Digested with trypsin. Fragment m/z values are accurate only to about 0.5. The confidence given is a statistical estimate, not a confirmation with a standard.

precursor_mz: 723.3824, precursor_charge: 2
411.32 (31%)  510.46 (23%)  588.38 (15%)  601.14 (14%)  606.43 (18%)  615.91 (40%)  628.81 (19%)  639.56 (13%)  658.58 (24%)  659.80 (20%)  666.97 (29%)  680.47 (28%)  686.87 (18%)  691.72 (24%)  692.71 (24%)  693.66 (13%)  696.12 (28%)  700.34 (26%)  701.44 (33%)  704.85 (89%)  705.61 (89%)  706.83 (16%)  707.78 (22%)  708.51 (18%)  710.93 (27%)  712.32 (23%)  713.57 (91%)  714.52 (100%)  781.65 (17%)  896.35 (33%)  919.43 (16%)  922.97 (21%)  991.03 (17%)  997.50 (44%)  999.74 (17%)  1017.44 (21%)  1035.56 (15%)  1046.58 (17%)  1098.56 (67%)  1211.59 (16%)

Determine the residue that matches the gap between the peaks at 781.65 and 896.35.
The observed gap, 114.70, agrees with the residue mass of aspartate (D), 115.03.

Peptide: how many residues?
13 amino acid residues.

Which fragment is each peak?
ion	m/z
y3	411.32
y4	510.46
y11++ or y5-NH3	606.43
y6	680.47
p-H2O++	714.52
y7	781.65
y8	896.35
y9	997.50
b10-H2O	1017.44
b10	1035.56
y10	1098.56
y11	1211.59

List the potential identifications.
FSITTDTGIVTYK, very strong

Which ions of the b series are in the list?
b10.

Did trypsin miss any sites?
None present.

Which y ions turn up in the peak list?
y3, y4, y6, y7, y8, y9, y10 and y11.